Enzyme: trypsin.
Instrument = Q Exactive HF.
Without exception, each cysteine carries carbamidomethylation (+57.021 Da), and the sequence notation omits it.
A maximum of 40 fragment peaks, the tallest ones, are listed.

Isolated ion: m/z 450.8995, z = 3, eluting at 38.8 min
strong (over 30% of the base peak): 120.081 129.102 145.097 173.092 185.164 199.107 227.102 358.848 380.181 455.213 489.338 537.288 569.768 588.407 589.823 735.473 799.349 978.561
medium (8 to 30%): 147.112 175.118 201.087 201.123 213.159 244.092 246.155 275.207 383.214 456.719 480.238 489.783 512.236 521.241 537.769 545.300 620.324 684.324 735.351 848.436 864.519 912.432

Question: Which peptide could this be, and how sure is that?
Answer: VIPEIDM[+15.9949]PGHAR - 99%

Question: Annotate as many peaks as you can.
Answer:
  175.118 y_1
  185.164 a_2
  213.159 b_2
  246.155 y_2
  380.181 y_10+++
  383.214 y_3
  455.213 PEID internal
  456.719 y_8++
  512.236 y_9-H2O++
  521.241 y_9++
  537.288 y_5
  537.769 y_10-CH4SO++
  569.768 y_10++
  620.324 y_6-CH4SO
  684.324 y_6
  735.351 y_7-CH4SO
  799.349 y_7
  848.436 y_8-CH4SO
  912.432 y_8
Further peaks fit a co-eluting peptide: TAAENEFVTLKK, 3+, precursor 450.91. Ions: y_1 147.112, b_2 173.092, y_2 275.207, y_4 489.338, y_5 588.407, y_6 735.473, y_7 864.519, y_8 978.561